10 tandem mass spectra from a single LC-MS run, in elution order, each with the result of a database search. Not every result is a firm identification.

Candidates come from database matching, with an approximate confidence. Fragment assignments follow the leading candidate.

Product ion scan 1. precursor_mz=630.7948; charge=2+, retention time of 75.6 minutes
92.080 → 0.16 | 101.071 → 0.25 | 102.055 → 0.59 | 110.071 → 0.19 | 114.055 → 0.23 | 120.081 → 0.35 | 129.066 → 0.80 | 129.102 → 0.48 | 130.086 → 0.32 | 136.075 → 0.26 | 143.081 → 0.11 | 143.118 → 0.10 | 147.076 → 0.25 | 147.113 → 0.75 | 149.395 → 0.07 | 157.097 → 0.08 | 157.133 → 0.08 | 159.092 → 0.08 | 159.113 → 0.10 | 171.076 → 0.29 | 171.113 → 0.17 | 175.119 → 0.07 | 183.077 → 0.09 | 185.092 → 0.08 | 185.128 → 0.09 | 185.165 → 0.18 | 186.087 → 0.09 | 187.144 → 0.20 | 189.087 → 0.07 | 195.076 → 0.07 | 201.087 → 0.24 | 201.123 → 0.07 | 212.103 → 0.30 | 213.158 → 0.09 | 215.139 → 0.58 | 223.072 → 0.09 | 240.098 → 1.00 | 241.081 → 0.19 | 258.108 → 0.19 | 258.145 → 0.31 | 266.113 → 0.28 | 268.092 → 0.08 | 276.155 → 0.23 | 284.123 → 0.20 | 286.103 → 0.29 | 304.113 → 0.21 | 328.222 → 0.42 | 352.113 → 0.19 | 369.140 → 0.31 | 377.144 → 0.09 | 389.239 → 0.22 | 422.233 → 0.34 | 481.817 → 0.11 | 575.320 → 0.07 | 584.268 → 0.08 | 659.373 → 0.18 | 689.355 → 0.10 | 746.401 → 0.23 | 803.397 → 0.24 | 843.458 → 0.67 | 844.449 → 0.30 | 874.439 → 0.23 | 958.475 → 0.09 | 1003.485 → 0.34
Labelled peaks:
- 101.071: immonium Q
- 102.055: a1
- 129.102: y1-H2O
- 130.086: y1-NH3
- 147.113: y1
- 159.092: immonium W
- 240.098: b2-H2O
- 241.081: b2-NH3
- 258.108: b2
- 258.145: y2-H2O
- 276.155: y2
- 369.140: b3-H2O
- 389.239: y3
- 575.320: y4
- 689.355: y5
- 803.397: y6
- 874.439: y7
- 1003.485: y8
Best candidate: EQEANNWLEK (99%)
Modified residues: none; Matched intensity: 39%; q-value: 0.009; Precursor neutral mass: 1259.575 Da; Residues whose order the peaks leave open: E1-Q2

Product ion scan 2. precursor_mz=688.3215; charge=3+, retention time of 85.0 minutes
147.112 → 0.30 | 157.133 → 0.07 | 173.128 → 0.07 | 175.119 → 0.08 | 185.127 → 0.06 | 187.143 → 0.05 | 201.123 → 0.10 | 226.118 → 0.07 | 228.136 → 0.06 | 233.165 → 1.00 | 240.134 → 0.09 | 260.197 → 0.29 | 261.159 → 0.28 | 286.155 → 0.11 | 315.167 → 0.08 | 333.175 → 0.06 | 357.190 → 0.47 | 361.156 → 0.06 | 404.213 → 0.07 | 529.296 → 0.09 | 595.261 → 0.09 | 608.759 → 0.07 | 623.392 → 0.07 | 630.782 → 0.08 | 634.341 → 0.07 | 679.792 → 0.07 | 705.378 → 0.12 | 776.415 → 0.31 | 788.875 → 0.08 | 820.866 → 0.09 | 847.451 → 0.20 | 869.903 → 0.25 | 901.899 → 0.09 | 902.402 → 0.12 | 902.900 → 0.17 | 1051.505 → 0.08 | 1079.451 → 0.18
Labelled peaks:
- 147.112: y1
- 233.165: a2
- 260.197: y2
- 261.159: b2
- 315.167: internal AAAT
- 608.759: b10++
- 634.341: y6
- 679.792: b12++
- 705.378: y7
- 776.415: y8
- 847.451: y9
- 869.903: y17-CH4SO++
- 901.899: y17++
- 902.402: y17++ M+1
- 902.900: y17++ M+2
- 1079.451: b9
Best candidate: FLYSM(+15.99)EGVNHAAATSGEIK, carrying a sodium ion in place of a proton (+21.982 Da) at an undetermined site (35%)
Precursor neutral mass: 2061.943 Da

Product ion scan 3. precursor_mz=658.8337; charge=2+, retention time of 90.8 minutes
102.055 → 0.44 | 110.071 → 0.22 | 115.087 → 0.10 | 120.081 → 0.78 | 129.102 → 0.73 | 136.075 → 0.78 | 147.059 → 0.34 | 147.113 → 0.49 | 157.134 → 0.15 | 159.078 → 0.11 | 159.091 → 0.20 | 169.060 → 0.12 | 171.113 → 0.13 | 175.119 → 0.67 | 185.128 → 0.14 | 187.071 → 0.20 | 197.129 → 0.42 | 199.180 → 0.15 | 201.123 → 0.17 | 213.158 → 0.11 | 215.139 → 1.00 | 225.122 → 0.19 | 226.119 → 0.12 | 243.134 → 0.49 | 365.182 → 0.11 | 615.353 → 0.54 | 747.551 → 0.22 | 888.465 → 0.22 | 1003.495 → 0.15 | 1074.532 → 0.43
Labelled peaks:
- 102.055: a1
- 157.134: internal LA-CO
- 175.119: y1
- 185.128: internal LA
- 187.071: internal AD
- 215.139: a2
- 225.122: b2-H2O
- 243.134: b2
- 615.353: y5
- 888.465: y7
- 1003.495: y8
- 1074.532: y9
Best candidate: ELADC(+71.04)VNQVVR (75%)
Precursor neutral mass: 1315.653 Da

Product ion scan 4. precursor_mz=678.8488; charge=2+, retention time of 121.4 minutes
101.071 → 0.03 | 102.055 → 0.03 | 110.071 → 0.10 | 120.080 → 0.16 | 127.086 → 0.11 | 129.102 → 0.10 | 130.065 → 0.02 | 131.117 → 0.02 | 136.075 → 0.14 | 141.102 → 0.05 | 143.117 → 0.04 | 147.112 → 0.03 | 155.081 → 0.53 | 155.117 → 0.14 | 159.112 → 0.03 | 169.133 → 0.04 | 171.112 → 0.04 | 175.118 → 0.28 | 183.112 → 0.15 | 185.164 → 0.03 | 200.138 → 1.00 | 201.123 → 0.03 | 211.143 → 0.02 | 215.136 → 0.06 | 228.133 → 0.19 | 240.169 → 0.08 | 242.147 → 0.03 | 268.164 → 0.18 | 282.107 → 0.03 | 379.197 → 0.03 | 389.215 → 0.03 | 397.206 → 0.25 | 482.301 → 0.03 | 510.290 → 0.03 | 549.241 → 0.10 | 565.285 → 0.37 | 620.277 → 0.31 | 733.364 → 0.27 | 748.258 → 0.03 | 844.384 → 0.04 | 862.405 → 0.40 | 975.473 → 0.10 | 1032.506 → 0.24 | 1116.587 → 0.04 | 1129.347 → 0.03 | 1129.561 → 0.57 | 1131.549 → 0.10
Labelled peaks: no ion series assigned
Best candidate: no confident match
Precursor neutral mass: 1355.683 Da

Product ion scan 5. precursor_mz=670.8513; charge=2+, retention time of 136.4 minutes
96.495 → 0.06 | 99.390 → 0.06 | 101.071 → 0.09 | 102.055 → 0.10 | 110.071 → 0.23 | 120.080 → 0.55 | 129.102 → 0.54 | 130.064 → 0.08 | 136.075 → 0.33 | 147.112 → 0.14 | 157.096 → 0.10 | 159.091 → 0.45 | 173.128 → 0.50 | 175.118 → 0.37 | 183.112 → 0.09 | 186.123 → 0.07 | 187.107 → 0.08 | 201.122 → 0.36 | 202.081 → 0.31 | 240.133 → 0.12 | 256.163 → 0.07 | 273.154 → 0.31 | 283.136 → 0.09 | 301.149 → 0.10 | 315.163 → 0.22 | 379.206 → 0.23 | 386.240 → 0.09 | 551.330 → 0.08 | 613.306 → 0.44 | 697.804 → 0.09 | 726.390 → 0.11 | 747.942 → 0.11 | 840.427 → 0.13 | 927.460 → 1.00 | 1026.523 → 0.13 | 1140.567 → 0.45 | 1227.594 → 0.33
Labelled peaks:
- 120.080: immonium F
- 129.102: internal GV-CO
- 157.096: internal GV
- 173.128: a2
- 175.118: y1
- 183.112: b2-H2O
- 187.107: internal VS
- 201.122: b2
- 202.081: internal SN
- 240.133: b3-H2O
- 283.136: internal VSN-H2O
- 301.149: internal VSN
- 315.163: b4
- 379.206: y3
- 613.306: y5
- 726.390: y6
- 840.427: y7
- 927.460: y8
- 1026.523: y9
- 1140.567: y11
- 1227.594: y12
Best candidate: ISGGVSNLSFGFR (75%)
Precursor neutral mass: 1339.688 Da

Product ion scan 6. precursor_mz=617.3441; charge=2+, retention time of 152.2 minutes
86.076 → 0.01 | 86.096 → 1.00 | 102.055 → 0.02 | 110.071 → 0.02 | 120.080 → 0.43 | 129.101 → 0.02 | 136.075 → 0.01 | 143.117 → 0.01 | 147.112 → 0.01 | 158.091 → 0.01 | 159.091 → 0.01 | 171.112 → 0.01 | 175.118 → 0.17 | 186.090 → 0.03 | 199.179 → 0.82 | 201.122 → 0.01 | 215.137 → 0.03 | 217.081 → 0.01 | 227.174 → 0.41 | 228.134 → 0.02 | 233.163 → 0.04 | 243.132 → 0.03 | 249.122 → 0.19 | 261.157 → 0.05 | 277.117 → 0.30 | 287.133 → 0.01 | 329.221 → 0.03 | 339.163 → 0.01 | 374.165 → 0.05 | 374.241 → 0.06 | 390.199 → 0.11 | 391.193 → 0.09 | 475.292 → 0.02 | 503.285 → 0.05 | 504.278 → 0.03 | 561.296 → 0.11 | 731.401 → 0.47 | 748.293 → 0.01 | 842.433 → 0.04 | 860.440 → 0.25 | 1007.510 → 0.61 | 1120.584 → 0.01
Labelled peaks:
- 86.096: immonium L/I
- 102.055: immonium E
- 120.080: immonium F
- 143.117: internal LG-CO
- 158.091: y1-NH3
- 171.112: internal LG
- 175.118: y1
- 199.179: a2
- 201.122: internal IS
- 215.137: internal EL-CO
- 217.081: internal SE
- 227.174: b2
- 228.134: internal LGG
- 233.163: internal LF-CO
- 243.132: internal EL
- 249.122: internal FE-CO
- 261.157: internal LF
- 277.117: internal FE
- 287.133: y2-NH3
- 374.165: y3-NH3
- 374.241: b3
- 390.199: internal LFE
- 391.193: y3
- 475.292: a4
- 503.285: b4
- 504.278: y4
- 561.296: y5
- 731.401: y7
- 842.433: y8-H2O
- 860.440: y8
- 1007.510: y9
- 1120.584: y10
Best candidate: LLFELGGISER (75%)
Precursor neutral mass: 1232.674 Da

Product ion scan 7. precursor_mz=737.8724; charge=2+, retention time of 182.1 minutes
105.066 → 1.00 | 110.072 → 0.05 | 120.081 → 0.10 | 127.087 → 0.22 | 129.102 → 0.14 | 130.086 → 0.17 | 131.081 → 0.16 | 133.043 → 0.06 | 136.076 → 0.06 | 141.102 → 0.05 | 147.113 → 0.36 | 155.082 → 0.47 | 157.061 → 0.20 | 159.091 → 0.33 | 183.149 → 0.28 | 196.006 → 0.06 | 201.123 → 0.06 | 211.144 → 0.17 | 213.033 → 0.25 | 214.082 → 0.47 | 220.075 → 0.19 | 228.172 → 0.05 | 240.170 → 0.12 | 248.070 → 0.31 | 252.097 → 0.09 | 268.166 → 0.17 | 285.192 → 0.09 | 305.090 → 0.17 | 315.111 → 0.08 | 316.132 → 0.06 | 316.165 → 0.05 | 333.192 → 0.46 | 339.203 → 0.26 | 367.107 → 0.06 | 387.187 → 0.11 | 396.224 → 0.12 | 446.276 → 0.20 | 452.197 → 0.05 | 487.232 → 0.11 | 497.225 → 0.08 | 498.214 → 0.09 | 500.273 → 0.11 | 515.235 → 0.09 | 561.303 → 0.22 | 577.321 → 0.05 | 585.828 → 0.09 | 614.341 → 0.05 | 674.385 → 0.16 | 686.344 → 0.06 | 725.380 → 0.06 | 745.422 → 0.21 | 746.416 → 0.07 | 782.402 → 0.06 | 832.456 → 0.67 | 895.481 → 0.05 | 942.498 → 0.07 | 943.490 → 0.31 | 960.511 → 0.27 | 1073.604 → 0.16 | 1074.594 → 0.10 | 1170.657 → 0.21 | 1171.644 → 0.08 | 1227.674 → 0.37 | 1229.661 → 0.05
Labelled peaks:
- 127.087: internal GP-CO
- 129.102: y1-H2O
- 130.086: y1-NH3
- 133.043: immonium C(cam)
- 147.113: y1
- 155.082: internal GP
- 159.091: immonium W
- 183.149: internal PL-CO
- 211.144: internal PL
- 220.075: a2
- 248.070: b2
- 268.166: internal GPL
- 305.090: b3
- 315.111: internal C(+57.02)GP
- 316.165: y2-NH3
- 333.192: y2
- 339.203: internal PLQ
- 387.187: internal SALD
- 396.224: internal GPLQ
- 446.276: y3
- 487.232: a5
- 497.225: b5-H2O
- 515.235: b5
- 561.303: y4
- 577.321: y10-NH3++
- 585.828: y10++
- 614.341: y11++
- 674.385: y5
- 745.422: y6
- 832.456: y7
- 942.498: y8-H2O
- 943.490: y8-NH3
- 960.511: y8
- 1073.604: y9
- 1170.657: y10
- 1227.674: y11
Best candidate: SC(+57.02)GPLQSALDLWK (75%)
Precursor neutral mass: 1473.730 Da

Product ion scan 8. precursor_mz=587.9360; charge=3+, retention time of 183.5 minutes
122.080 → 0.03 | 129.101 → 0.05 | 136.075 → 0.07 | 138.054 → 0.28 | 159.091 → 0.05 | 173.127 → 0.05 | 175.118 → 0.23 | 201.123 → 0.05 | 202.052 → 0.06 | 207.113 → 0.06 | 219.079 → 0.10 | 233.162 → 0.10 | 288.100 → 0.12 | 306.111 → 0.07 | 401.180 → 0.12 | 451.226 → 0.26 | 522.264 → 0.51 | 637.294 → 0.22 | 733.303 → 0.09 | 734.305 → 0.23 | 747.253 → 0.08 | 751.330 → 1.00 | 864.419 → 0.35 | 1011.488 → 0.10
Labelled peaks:
- 173.127: internal SI-CO
- 175.118: y1
- 201.123: internal SI
- 219.079: b2
- 288.100: b3-H2O
- 306.111: b3
- 401.180: b4-H2O
- 451.226: y3
- 522.264: y4
- 637.294: y5
- 733.303: b7-H2O
- 734.305: y6-NH3
- 751.330: y6
- 864.419: y7
- 1011.488: y8
Best candidate: SMSIMNSFINDAFER (75%)
Precursor neutral mass: 1760.786 Da

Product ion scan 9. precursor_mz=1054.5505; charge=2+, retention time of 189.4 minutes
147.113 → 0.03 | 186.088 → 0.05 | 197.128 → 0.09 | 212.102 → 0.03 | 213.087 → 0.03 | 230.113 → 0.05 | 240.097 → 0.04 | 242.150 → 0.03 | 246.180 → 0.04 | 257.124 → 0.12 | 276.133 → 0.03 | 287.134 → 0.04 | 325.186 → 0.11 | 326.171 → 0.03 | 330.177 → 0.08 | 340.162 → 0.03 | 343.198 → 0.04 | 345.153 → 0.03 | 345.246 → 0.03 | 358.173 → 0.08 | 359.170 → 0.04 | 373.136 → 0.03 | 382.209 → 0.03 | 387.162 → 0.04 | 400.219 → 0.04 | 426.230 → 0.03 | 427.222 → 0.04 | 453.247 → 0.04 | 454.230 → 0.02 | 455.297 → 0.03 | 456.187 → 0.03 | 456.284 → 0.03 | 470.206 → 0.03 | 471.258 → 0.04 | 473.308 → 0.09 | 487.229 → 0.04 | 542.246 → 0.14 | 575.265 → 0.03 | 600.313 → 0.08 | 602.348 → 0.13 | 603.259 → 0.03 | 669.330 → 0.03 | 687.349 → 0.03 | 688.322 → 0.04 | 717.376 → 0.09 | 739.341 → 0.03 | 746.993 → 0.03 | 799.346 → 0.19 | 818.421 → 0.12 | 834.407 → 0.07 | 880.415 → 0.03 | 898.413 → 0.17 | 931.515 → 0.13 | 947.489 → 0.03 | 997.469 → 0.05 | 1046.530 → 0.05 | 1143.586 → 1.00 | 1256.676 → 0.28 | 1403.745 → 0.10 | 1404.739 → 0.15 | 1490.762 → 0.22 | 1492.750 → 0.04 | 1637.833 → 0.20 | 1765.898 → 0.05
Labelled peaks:
- 147.113: y1
- 186.088: internal QG
- 197.128: b2-H2O
- 212.102: internal TQ-H2O
- 213.087: internal PD
- 230.113: internal TQ
- 246.180: y2
- 257.124: internal QGA
- 276.133: internal GAF
- 287.134: internal TQG
- 325.186: b3-H2O
- 326.171: b3-NH3
- 343.198: b3
- 345.246: y3
- 358.173: internal TQGA
- 373.136: internal DEQ
- 382.209: b4-H2O
- 400.219: b4
- 453.247: b5-H2O
- 454.230: b5-NH3
- 455.297: y4-H2O
- 456.284: y4-NH3
- 471.258: b5
- 473.308: y4
- 542.246: internal PDLTD
- 600.313: b6-H2O
- 602.348: y5
- 687.349: b7-H2O
- 688.322: b7-NH3
- 717.376: y6
- 818.421: y7
- 834.407: b8-H2O
- 931.515: y8
- 947.489: y17++
- 1046.530: y9
- 1143.586: y10
- 1256.676: y11
- 1403.745: y12
- 1404.739: y12 M+1
- 1490.762: y13
- 1637.833: y14
- 1765.898: y16
Best candidate: LTQGAFSFLPDLTDEQVVK (75%)
Precursor neutral mass: 2107.086 Da

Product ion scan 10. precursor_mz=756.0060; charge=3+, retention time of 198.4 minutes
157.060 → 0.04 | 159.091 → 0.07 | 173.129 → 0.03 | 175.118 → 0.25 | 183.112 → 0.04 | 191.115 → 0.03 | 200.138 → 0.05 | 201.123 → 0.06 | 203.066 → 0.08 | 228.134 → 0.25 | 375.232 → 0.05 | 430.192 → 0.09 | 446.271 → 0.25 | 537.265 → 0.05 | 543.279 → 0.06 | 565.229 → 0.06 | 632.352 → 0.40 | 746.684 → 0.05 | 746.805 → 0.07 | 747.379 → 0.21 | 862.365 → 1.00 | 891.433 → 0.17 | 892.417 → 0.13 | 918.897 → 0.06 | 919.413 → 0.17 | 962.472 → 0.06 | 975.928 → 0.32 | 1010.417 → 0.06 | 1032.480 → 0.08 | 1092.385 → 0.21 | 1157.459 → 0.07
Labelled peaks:
- 159.091: immonium W
- 173.129: internal SL-CO
- 175.118: y1
- 183.112: internal SL-H2O
- 200.138: internal IN-CO
- 201.123: internal SL
- 203.066: b2
- 228.134: internal IN
- 375.232: y3
- 430.192: b4
- 446.271: y4
- 543.279: b5
- 632.352: y5
- 862.365: y14++
- 918.897: y15++
- 975.928: y16++
- 1032.480: y17++
Best candidate: SDINLPC(+57.02)GM(+15.99)FFAQDWASLR with a sodium ion in place of a proton (+21.982 Da); the site is not settled (35%)
Precursor neutral mass: 2264.996 Da

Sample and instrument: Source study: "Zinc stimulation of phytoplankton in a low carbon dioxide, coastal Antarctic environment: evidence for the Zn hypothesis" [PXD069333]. Conditions of this sample: organism: marine phytoplankton community (marine metagenome); material: seawater particulate biomass on GFF filter; setting: coastal Antarctic surface ocean, shipboard incubation. Digestion enzyme: trypsin. Spectra from Orbitrap Fusion.